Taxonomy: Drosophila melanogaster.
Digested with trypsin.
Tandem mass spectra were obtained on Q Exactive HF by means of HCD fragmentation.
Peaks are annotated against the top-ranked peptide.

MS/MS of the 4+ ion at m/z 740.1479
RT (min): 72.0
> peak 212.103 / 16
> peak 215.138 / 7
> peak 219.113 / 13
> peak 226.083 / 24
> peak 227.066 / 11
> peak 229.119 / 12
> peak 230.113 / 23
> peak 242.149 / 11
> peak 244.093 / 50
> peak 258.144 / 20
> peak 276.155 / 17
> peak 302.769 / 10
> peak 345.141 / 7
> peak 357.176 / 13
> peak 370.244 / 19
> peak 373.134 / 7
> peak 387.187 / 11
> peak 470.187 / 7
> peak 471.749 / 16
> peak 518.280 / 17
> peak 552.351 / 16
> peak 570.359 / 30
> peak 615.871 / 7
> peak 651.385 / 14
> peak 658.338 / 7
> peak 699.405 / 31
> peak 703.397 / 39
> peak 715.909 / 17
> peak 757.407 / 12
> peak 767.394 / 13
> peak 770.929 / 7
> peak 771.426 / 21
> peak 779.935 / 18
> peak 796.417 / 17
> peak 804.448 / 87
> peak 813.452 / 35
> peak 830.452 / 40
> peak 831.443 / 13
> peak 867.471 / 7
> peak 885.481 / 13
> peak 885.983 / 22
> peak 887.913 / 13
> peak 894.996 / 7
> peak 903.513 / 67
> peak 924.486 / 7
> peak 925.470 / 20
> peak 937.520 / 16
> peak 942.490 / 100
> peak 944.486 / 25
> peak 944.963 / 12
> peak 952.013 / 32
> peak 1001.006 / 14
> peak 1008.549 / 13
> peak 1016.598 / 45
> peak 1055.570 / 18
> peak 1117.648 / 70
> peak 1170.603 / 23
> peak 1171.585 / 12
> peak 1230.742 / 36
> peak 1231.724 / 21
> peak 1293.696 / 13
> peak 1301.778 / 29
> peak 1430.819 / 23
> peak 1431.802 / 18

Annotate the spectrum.
| m/z | ion |
|---|---|
| 276.155 | y2+ +EK |
| 518.280 | y4+ +LE |
| 703.397 | y6+ +GK |
| 804.448 | y7+ +T |
| 903.513 | y8+ +V |
| 1016.598 | y9+ +L |
| 1117.648 | y10+ +T |
| 1230.742 | y11+ +L |
| 615.871 | y11++ |
| 1301.778 | y12+ +A |
| 651.385 | y12++ |
| 1430.819 | y13+ +E |
| 715.909 | y13++ |
| 779.935 | y14++ +Q |
| 830.452 | y15++ +T |
| 952.013 | y17++ +DQ |
| 1008.549 | y18++ +L |
| 370.244 | b3+ +KIQ |
| 570.359 | b5+ +TV |
| 699.405 | b6+ +E |
| 813.452 | b7+ +N |
| 942.490 | b8+ +E |
| 471.749 | b8++ |
| 1055.570 | b9+ +L |
| 1170.603 | b10+ +D |
| 258.144 | y2-H2O+ |
| 387.187 | y3-H2O+ |
| 770.929 | y14-H2O++ |
| 771.426 | y14-NH3++ |
| 885.481 | y16-H2O++ |
| 885.983 | y16-NH3++ |
| 552.351 | b5-H2O+ |
| 796.417 | b7-NH3+ |
| 924.486 | b8-H2O+ |
| 925.470 | b8-NH3+ |
| 212.103 | int. QT-H2O |
| 215.138 | int. LT |
| 226.083 | int. EN-H2O |
| 229.119 | int. VE |
| 230.113 | int. QT |
| 242.149 | int. IQ |
| 244.093 | int. EN |
| 345.141 | int. DQT |
| 357.176 | int. NEL |
| 373.134 | int. ENE |

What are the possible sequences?
KIQTVENELDQTQEALTLVTGKLEEK
Assignment confidence: very high, 99%

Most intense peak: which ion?
The signal at m/z 942.490 is annotated b8+: the first 8 residues (KIQTVENE), charge 1+.

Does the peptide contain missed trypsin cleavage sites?
Cleavage was missed after K1 and K22, for a total of 2.

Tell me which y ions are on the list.
y2, y4, y6, y7, y8, y9, y10, y11, y12, y13, y14, y15, y17 and y18.